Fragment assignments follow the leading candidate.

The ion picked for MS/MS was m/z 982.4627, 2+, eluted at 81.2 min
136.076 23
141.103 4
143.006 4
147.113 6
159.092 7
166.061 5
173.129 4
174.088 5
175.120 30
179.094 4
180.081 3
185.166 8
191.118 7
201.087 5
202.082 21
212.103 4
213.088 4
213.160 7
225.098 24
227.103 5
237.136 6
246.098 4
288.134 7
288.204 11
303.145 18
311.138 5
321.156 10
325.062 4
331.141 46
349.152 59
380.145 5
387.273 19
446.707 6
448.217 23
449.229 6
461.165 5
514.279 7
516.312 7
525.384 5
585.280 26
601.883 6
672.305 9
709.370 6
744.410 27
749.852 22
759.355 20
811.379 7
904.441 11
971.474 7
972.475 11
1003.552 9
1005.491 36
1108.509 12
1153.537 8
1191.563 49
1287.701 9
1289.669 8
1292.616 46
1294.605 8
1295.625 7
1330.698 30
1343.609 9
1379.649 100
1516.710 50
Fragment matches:
159.092,immonium W
174.088,a2
175.120,y1
185.166,int VL-CO
202.082,b2
213.160,int VL
225.098,int HS
237.136,int VH
288.134,int TW
288.204,y2
321.156,a3
331.141,b3-H2O
349.152,b3
387.273,y3
448.217,b4
516.312,y4
585.280,b5
744.410,y6
749.852,y12-H2O++
904.441,y7
1005.491,y8
1191.563,y9
1292.616,y10
1379.649,y11
1516.710,y12
Interpretation: [Carbamyl]-GTFVHSTWTC[Carbamidomethyl]PMEVLR
Certainty: high
PTMs: carbamylation on the N-terminus and carbamidomethylation on C10; Chemical formula: C86H130N24O25S2; Precursor mass error: +1.4 ppm; From protein: Guanine deaminase (GDA, Q9Y2T3); Protein positions: 15-30; Stretches of unproven order: G1-T2, P11-M12

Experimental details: Organism of origin: Homo sapiens. Shotgun proteomics of human sample analysed on a Q Exactive. Experimental condition: method: shotgun proteomics, Q Exactive. Digestion was done with trypsin. Fragmentation method: HCD.